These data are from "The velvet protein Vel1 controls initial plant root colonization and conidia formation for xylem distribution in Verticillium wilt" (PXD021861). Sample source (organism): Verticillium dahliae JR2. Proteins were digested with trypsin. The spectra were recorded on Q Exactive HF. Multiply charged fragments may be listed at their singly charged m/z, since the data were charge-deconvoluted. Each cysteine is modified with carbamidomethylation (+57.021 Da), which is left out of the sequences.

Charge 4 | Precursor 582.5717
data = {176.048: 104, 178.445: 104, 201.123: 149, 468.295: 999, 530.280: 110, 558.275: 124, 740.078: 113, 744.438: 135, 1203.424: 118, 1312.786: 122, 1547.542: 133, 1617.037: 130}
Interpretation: DLTEVIVPAIFENAAYIPVPR
Reliability: 0.60
Neutral mass: 2326.258 Da
Ions assigned:
468.295	y4
201.123	a2
744.438	y6
558.275	b5
530.280	a5